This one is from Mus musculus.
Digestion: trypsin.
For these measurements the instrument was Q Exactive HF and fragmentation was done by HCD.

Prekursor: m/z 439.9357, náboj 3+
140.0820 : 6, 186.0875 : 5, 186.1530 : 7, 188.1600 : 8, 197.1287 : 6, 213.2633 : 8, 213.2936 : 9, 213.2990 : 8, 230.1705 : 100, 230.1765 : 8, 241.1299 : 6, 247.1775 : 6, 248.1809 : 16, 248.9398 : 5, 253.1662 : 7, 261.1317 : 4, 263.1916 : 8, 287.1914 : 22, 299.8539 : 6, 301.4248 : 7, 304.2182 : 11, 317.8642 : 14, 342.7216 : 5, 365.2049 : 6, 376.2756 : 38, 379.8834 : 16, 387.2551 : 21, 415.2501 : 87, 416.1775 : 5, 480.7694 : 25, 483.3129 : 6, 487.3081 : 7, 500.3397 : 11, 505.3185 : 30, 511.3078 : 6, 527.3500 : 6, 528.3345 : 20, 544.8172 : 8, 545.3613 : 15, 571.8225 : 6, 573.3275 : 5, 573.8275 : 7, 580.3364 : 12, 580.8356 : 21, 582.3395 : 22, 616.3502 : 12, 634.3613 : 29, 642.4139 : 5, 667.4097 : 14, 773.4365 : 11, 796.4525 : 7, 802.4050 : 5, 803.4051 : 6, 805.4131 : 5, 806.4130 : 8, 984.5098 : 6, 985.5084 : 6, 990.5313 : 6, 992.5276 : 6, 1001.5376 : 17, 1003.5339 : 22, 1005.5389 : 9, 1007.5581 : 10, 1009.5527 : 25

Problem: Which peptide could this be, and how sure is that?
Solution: (+229.16)-GQIREEK(+229.16) 99%

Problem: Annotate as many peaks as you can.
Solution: 230.1705 = cleaved tag, 415.2501 = b2, 376.2756 = y1, 505.3185 = y2, 634.3613 = y3, 287.1914 = b1, 387.2551 = a2, 528.3345 = b3, 667.4097 = b4-NH3, 616.3502 = y3-H2O, 773.4365 = y4-NH3, 500.3397 = a3, 487.3081 = y2-H2O, 796.4525 = b5-NH3, 253.1662 = y2 2+, 511.3078 = b3-NH3, 342.7216 = b4 2+